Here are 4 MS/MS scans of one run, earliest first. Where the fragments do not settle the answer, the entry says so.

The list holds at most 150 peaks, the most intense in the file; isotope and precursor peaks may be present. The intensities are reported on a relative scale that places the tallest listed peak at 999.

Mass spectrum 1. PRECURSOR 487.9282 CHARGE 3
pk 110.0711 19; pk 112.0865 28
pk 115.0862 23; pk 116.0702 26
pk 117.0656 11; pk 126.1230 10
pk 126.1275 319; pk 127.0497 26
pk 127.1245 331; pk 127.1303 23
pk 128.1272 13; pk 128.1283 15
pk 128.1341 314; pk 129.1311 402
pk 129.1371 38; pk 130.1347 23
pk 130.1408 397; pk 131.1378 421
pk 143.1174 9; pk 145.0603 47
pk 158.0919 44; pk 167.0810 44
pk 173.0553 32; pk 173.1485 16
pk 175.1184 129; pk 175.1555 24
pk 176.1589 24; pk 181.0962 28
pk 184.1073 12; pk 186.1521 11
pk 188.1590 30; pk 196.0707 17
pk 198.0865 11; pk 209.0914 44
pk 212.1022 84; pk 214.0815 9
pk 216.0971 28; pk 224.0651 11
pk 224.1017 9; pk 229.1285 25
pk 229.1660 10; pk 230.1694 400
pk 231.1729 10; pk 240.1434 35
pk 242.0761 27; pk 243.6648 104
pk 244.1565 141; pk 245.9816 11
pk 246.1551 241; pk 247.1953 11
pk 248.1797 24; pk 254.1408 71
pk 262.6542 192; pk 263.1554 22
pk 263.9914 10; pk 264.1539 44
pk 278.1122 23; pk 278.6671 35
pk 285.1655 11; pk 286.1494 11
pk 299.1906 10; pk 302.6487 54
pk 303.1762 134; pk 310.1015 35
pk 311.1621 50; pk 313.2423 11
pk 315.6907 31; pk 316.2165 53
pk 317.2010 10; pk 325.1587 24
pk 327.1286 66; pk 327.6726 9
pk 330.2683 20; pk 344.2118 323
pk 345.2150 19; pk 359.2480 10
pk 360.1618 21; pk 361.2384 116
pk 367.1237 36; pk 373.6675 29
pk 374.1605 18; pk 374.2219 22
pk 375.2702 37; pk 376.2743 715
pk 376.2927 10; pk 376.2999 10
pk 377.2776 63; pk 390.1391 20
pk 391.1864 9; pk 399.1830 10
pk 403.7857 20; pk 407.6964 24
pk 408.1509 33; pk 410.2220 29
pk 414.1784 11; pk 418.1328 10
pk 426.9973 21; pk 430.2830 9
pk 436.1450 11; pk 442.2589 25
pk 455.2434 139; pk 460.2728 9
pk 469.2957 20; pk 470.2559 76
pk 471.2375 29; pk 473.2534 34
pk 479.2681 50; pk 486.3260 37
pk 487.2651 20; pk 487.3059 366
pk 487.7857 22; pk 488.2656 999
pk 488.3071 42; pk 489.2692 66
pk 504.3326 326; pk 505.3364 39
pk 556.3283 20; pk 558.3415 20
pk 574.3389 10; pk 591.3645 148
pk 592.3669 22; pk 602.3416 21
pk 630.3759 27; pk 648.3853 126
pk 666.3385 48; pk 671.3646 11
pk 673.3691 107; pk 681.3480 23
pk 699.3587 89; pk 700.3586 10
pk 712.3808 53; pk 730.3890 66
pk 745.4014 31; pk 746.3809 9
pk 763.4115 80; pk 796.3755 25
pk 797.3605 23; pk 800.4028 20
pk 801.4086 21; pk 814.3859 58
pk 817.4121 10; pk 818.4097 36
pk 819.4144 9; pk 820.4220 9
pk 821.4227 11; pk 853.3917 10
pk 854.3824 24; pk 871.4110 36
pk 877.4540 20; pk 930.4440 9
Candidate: (tmt)-NQP(ox)NDGSQK(tmt) (70%); else none of these (30%)
Peak annotations:
y1+ +K(tmt) 376.2743
y2+ +Q 504.3326
y3+ +S 591.3645
y4+ +G 648.3853
y5+ +D 763.4115
y6+ +N 877.4540
b1+ +(tmt)-N 344.2118
b4+ +QP(ox)N 699.3587
b5+ +D 814.3859
b6+ +G 871.4110
y1-NH3+ 359.2480
y2-NH3++ 244.1565
y3-NH3+ 574.3389
y4-H2O+ 630.3759
y4-H2O++ 315.6907
y5-H2O+ 745.4014
y5-NH3+ 746.3809
b2-NH3+ 455.2434
b4-H2O+ 681.3480
b5-H2O+ 796.3755
b5-NH3+ 797.3605
b6-H2O+ 853.3917
b6-NH3+ 854.3824
a1+ 316.2165
a4+ 671.3646
internal-GS-CO 117.0656
internal-GS-H2O 127.0497
internal-GS 145.0603
internal-DG 173.0553
internal-SQ-H2O 198.0865
internal-SQ 216.0971
intact tag 230.1694
reporter 126.1230
reporter 126.1275
reporter 127.1245
reporter 127.1303
reporter 128.1272
reporter 128.1283
reporter 128.1341
reporter 129.1311
reporter 129.1371
reporter 130.1347
reporter 130.1408
reporter 131.1378
intact tag M+1 231.1729
b1+ M+1 345.2150
y1+ M+1 377.2776
y2+ M+1 505.3364
y3+ M+1 592.3669
b4+ M+1 700.3586

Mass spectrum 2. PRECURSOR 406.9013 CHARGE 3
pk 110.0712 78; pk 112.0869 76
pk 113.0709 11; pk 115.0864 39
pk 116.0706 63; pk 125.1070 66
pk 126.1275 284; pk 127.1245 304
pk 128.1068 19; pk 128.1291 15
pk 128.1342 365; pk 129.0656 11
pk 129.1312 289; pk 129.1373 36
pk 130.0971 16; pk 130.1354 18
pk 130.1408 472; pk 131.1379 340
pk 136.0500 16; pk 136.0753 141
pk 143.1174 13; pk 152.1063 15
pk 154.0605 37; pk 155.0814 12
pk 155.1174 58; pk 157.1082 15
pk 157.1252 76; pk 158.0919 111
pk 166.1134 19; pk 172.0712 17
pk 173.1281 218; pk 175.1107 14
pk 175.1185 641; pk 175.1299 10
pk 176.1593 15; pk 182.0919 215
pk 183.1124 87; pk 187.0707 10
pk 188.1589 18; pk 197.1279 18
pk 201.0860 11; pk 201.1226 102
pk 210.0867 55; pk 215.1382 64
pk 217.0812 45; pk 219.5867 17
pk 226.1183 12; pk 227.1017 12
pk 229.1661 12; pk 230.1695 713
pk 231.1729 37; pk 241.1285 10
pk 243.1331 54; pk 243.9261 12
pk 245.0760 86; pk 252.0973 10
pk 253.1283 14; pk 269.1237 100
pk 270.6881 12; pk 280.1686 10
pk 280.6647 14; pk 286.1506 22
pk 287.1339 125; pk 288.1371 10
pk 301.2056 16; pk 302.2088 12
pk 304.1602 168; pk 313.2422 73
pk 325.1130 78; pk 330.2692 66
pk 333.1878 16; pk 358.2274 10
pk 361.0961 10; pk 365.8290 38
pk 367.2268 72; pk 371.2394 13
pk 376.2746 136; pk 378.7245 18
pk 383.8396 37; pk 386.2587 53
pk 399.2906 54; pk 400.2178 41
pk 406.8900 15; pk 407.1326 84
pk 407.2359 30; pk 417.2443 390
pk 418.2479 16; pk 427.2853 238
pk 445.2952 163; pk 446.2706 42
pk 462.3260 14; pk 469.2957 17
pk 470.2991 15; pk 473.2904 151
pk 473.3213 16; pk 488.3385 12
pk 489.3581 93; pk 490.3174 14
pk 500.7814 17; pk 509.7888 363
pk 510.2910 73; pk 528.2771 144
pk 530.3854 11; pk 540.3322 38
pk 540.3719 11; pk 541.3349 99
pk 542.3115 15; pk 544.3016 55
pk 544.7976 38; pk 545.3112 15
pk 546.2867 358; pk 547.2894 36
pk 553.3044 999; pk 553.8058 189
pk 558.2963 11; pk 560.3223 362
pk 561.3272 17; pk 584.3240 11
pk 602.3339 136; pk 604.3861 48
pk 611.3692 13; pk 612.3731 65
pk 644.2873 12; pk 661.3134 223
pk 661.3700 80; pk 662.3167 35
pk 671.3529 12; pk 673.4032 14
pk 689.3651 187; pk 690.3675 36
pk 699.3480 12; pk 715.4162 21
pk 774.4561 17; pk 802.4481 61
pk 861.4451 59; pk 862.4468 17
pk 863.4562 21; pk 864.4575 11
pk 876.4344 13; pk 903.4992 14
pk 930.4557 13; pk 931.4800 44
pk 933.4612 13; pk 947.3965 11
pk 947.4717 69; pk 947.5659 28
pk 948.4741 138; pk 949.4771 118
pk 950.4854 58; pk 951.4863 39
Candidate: LSK(tmt)DEIER (99%)
Formula: C49[13C]4H92N13[15N]O18; Calculated mass: 1217.6819 Da
Peak annotations:
y1+ +R 175.1185
y2+ +E 304.1602
y3+ +I 417.2443
y4+ +E 546.2867
y5+ +D 661.3134
y6++ +K(tmt) 509.7888
y7++ +S 553.3044
b2+ +LS 201.1226
b4+ +K(tmt)D 673.4032
b5+ +E 802.4481
y1-H2O+ 157.1082
y1-NH3+ 158.0919
y2-H2O+ 286.1506
y2-NH3+ 287.1339
y3-NH3+ 400.2178
y4-H2O+ 528.2771
y5-NH3+ 644.2873
y6-H2O++ 500.7814
y7-H2O++ 544.3016
b2-H2O+ 183.1124
b3-H2O+ 540.3719
b3-H2O++ 270.6881
a2+ 173.1281
a3+ 530.3854
a5+ 774.4561
internal-EI-CO 215.1382
internal-DE-CO 217.0812
internal-EI 243.1331
internal-DE 245.0760
internal-SK(tmt)-H2O 427.2853
internal-SK(tmt) 445.2952
internal-K(tmt)D 473.2904
internal-SK(tmt)D-H2O 542.3115
internal-SK(tmt)D 560.3223
internal-K(tmt)DE-H2O 584.3240
internal-K(tmt)DE 602.3339
internal-SK(tmt)DE 689.3651
internal-K(tmt)DEI 715.4162
imm R-NH3 112.0869
intact tag 230.1695
reporter 126.1275
reporter 127.1245
reporter 128.1291
reporter 128.1342
reporter 129.1312
reporter 129.1373
reporter 130.1354
reporter 130.1408
reporter 131.1379
intact tag M+1 231.1729
y2-NH3+ M+1 288.1371
y3+ M+1 418.2479
y6++ M+1 510.2910
y4+ M+1 547.2894
y7++ M+1 553.8058
internal-SK(tmt)D M+1 561.3272
y5+ M+1 662.3167
internal-SK(tmt)DE M+1 690.3675

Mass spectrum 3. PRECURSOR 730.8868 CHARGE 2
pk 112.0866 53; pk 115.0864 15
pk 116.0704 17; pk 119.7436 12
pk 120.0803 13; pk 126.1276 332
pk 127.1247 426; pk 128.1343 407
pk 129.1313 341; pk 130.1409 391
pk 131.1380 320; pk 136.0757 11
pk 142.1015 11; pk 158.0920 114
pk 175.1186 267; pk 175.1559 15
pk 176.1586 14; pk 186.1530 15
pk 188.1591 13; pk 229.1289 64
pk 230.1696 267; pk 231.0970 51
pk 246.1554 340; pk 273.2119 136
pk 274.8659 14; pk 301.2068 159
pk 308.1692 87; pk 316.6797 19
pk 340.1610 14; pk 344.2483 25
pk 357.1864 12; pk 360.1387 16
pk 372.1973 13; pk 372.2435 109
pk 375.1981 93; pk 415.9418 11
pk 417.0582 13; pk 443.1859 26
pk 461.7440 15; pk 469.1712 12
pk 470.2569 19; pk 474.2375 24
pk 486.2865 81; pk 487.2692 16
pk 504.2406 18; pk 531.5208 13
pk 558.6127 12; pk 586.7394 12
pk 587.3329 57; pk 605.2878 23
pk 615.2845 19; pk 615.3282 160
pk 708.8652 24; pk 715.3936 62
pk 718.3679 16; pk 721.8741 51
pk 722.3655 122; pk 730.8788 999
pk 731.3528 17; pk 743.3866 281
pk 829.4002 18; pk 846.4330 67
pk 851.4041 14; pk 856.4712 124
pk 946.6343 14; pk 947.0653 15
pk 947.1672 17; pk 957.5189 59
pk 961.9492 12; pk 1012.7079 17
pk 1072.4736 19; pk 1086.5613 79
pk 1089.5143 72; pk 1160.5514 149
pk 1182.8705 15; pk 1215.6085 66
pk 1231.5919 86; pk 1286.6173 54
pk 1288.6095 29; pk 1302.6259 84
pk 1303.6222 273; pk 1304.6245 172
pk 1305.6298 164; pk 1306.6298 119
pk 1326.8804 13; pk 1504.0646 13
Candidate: (tmt)-AANEQLTEEAR (90%)
Formula: C57[13C]4H102N17[15N]O23; Calculated mass: 1459.7470 Da
Peak annotations:
y1+ +R 175.1186
y2+ +A 246.1554
y3+ +E 375.1981
y4+ +E 504.2406
y5+ +T 605.2878
y6+ +L 718.3679
y7+ +Q 846.4330
y9+ +NE 1089.5143
y10+ +A 1160.5514
b1+ +(tmt)-A 301.2068
b2+ +A 372.2435
b3+ +N 486.2865
b4+ +E 615.3282
b5+ +Q 743.3866
b6+ +L 856.4712
b7+ +T 957.5189
b8+ +E 1086.5613
b9+ +E 1215.6085
y1-NH3+ 158.0920
y2-NH3+ 229.1289
y3-H2O+ 357.1864
y7-NH3+ 829.4002
a1+ 273.2119
a2+ 344.2483
a4+ 587.3329
a5+ 715.3936
precursor-H2O++ 721.8741
precursor-NH3++ 722.3655
precursor++ 730.8788
internal-TE 231.0970
internal-TEE 360.1387
internal-ANEQ 443.1859
imm R-NH3 112.0866
intact tag 230.1696
reporter 126.1276
reporter 127.1247
reporter 128.1343
reporter 129.1313
reporter 130.1409
reporter 131.1380

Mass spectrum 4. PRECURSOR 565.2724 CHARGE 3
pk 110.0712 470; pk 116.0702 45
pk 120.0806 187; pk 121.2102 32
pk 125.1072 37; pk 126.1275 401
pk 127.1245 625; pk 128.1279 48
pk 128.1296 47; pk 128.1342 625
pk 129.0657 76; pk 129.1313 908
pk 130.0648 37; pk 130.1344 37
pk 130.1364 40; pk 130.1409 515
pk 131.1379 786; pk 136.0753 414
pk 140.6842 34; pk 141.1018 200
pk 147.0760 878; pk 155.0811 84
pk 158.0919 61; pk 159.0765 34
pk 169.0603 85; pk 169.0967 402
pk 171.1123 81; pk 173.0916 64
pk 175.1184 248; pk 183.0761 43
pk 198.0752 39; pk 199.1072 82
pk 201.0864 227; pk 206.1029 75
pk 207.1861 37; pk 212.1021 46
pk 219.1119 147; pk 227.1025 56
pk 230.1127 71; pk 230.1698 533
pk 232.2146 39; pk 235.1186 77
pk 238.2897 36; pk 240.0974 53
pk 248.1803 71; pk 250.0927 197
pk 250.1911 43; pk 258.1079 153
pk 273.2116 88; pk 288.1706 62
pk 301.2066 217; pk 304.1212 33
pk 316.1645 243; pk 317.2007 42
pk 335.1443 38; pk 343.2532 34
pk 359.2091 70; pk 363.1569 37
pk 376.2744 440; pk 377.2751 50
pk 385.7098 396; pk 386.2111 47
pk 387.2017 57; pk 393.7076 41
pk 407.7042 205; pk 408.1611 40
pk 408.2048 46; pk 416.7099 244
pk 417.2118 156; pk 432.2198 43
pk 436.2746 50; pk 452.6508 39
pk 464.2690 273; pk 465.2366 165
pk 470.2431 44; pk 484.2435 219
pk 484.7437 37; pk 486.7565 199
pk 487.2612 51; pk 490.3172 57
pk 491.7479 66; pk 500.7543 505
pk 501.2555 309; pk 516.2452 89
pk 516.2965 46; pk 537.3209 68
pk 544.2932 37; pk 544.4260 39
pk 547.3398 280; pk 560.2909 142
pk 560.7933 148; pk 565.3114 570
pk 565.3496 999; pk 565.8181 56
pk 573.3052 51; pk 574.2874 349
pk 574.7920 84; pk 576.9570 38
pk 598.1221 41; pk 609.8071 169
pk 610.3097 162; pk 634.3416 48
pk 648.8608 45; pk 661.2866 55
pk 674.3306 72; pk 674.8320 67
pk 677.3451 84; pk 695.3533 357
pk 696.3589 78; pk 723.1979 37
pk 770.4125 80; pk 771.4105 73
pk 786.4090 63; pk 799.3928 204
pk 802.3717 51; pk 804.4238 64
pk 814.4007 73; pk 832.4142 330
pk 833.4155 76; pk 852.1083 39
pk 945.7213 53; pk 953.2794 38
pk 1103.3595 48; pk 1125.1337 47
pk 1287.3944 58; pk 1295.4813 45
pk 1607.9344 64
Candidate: no confident match

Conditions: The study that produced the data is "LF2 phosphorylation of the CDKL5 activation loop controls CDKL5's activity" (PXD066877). This sample is of Chlamydomonas reinhardtii origin. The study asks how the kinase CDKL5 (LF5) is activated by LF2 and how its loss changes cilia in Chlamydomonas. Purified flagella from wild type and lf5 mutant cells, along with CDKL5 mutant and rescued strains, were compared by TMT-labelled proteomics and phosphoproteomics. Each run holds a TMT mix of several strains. Conditions of this sample: method: TMT 6-plex, Q Exactive Plus. Digestion was done with trypsin. Fragmentation | HCD.